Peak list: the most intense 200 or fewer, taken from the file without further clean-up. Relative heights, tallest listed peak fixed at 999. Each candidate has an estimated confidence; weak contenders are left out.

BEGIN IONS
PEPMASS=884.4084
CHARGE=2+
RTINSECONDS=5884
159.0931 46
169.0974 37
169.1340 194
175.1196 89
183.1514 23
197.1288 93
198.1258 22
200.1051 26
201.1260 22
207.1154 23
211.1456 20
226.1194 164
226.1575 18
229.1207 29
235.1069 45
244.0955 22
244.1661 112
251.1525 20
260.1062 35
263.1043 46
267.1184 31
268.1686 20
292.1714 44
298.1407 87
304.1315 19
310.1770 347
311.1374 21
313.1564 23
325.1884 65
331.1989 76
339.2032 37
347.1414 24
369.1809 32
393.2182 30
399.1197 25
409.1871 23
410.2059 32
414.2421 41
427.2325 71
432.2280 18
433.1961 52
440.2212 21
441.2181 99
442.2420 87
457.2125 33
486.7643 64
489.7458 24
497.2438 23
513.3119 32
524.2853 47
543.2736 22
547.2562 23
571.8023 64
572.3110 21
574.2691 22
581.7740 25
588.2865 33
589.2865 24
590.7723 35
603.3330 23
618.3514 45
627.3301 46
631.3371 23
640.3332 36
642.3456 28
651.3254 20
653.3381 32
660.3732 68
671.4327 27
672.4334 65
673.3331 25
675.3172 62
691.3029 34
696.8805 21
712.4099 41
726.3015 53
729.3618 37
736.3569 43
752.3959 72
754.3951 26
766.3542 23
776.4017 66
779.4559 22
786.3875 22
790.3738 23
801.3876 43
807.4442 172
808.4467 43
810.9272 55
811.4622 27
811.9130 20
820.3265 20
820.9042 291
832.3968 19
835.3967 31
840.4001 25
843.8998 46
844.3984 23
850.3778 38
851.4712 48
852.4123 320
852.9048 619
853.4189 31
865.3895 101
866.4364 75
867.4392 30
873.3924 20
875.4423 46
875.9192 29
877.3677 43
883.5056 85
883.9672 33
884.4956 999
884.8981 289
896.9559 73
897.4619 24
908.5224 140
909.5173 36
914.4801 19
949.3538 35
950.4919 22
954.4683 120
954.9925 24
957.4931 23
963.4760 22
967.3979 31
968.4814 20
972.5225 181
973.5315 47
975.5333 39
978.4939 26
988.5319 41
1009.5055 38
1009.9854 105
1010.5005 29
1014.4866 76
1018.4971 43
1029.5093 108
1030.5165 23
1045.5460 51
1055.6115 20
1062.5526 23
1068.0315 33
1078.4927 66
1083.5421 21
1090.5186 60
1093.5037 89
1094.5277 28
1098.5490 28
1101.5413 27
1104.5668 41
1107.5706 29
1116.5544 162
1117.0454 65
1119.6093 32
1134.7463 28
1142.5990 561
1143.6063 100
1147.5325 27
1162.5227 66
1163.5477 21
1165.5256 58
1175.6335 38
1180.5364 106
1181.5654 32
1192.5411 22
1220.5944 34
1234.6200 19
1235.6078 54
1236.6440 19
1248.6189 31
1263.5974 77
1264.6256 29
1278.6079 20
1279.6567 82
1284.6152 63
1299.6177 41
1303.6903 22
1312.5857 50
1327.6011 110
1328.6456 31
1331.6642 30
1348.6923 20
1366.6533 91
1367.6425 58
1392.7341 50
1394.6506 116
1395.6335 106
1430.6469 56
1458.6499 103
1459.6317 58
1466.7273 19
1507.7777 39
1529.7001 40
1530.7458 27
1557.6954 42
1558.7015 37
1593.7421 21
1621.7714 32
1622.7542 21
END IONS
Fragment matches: y2 (310.18), p-CH4SO++ (852.41), b11-CH4SO (1394.65), b10 (1327.60), b8-CH4SO (1029.51), b9 (1180.54), b11 (1458.65), b6 (865.39), y3 (441.22), b8 (1093.50), b3 (442.24), b10-CH4SO (1263.60), b9-H2O (1162.52), y5 (675.32), a11 (1430.65), b6++ (433.20), b6-CH4SO (801.39), b5 (736.36), a3 (414.24), b9++ (590.77), y4 (588.29), b9-H2O++ (581.77), y4 iso1 (589.29), b7++ (489.75), b8++ (547.26), b8-CH4SO iso1 (1030.52), b7-CH4SO (914.48)
Candidate: RLD[+57.0215]M[+15.9949]FELDSFMYK
How sure: 0.35
Lower-ranked matches: [+57.0215]-RLDM[+15.9949]FELDSFMYK, 0.25; anything else, 0.40
Precursor neutral mass: 1766.802 Da

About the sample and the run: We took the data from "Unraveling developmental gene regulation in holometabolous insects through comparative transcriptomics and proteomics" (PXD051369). Sampled organism(s): Bombyx mori. Recorded for this sample: material: whole animal; time: pupa, day 3 post-pupation; stage: pupa. Enzyme: trypsin. How were the spectra acquired? On Orbitrap Exploris 480, using HCD.